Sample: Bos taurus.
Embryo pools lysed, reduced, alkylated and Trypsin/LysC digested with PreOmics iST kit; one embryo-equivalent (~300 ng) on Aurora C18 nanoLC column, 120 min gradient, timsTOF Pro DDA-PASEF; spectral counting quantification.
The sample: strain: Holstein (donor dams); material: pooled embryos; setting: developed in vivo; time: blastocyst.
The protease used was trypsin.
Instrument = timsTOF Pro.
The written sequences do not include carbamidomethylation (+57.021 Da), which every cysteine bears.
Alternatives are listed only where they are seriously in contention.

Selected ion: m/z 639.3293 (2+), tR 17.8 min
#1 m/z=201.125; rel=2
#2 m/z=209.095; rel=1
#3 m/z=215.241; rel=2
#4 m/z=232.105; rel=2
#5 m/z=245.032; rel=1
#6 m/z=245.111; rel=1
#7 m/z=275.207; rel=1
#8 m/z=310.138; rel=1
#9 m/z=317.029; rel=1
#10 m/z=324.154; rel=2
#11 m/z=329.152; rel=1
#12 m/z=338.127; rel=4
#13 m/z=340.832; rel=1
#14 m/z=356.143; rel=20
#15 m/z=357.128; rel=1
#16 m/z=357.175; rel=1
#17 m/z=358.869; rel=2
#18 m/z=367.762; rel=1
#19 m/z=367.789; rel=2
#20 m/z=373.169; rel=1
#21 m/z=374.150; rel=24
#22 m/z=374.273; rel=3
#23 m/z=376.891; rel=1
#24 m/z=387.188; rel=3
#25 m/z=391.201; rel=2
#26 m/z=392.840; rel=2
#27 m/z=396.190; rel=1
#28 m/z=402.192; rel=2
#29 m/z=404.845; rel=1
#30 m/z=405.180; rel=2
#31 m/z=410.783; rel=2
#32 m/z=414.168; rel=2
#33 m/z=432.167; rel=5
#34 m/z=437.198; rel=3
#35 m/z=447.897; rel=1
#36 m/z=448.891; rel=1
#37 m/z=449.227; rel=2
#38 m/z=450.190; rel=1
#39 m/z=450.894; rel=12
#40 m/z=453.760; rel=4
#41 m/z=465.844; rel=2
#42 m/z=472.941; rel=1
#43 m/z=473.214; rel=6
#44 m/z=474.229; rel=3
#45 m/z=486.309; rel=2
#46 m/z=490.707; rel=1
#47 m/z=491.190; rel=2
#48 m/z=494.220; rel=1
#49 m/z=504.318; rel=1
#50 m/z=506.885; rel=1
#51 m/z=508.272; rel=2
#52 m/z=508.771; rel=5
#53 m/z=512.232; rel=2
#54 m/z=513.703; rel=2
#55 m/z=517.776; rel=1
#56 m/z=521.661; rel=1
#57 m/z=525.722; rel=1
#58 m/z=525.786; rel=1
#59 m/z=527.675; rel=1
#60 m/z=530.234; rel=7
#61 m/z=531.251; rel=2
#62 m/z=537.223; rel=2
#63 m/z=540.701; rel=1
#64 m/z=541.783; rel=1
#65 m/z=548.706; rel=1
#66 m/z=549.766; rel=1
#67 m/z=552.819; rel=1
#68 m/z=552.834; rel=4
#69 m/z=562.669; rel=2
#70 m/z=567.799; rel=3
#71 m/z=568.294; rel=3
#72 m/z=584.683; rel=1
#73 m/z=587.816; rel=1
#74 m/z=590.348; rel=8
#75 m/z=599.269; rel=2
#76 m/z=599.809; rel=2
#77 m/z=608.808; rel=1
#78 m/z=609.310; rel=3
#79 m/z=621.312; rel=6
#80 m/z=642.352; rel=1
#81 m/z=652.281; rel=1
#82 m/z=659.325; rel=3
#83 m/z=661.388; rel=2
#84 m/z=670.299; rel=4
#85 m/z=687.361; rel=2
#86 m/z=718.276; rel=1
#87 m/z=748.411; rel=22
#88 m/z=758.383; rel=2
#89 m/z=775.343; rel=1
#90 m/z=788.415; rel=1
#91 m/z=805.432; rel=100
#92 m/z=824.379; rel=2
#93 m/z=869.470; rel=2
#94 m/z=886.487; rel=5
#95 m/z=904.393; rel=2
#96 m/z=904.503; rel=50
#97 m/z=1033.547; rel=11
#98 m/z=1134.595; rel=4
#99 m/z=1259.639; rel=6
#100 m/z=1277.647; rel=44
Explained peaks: 245.111 (b2+), 275.207 (y2+), 356.143 (b3-H2O+), 373.169 (internal-EVGS), 374.150 (b3+), 374.273 (y3+), 473.214 (b4+), 508.272 (y10-H2O++), 508.771 (y10-NH3++), 512.232 (b5-H2O+), 530.234 (b5+), 567.799 (y11++), 590.348 (y5+), 599.269 (b6-H2O+), 661.388 (y6+), 670.299 (b7-H2O+), 748.411 (y7+), 775.343 (b8+), 788.415 (y8-NH3+), 805.432 (y8+), 886.487 (y9-H2O+), 904.393 (b9+), 904.503 (y9+), 1033.547 (y10+), 1134.595 (y11+), 1277.647 (prec+)
Peptide matches:
- [Acetyl]-TTEVGSASEVKK: high, 99%
PTMs: acetylation on the N-terminus; Molecular formula: C53H92N14O22; Theoretical neutral mass: 1276.6511 Da; Intensity explained: 69%; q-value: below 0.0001; From protein: Protein 4.1 (EPB41L2, A0A3Q1LWK1); Location: 2-13; Organism: Bos taurus; Neutral mass: 1276.644 Da; Order taken from the database: none